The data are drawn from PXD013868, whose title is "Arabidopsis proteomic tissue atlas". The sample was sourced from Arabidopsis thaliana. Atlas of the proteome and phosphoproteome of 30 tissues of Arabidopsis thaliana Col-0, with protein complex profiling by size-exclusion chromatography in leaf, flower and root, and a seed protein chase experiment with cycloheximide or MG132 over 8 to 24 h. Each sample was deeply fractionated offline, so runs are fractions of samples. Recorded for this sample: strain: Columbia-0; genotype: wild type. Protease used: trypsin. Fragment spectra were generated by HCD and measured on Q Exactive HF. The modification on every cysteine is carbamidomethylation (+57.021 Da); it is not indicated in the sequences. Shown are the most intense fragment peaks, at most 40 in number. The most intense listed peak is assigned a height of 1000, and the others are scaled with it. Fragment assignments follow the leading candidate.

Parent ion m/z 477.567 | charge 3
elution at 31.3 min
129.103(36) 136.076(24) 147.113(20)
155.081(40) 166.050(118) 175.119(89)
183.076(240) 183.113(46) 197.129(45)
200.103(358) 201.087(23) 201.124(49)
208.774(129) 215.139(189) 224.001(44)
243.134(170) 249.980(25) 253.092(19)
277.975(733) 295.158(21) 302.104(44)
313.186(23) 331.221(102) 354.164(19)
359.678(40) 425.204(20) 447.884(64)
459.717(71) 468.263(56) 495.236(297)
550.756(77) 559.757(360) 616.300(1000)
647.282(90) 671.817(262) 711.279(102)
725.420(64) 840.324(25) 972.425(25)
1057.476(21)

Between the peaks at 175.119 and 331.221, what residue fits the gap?
The separation is 156.102, consistent with arginine (R) at residue mass 156.101.

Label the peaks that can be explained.
y1: 175.119
y2: 331.221
y4++: 295.158
y5++: 359.678
y7++: 459.717
y8++: 495.236
y9++: 559.757
y10++: 616.300
b2: 200.103
b3: 313.186
y9-H2O++: 550.756
y11-NH3++: 671.817
b2-NH3: 183.076
b4-NH3: 425.204
internal EA: 201.087
internal LE-CO: 215.139
internal LE: 243.134

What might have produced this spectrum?
AQLEAAEEEERR, probability 0.99

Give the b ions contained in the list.
b2 and b3.

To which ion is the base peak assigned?
The annotation at m/z 616.300 is y10++, which stands for the last 10 residues (LEAAEEEERR), charge 2+.

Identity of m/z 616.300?
The ion y10++ accounts for m/z 616.300: the last 10 residues (LEAAEEEERR), charge 2+.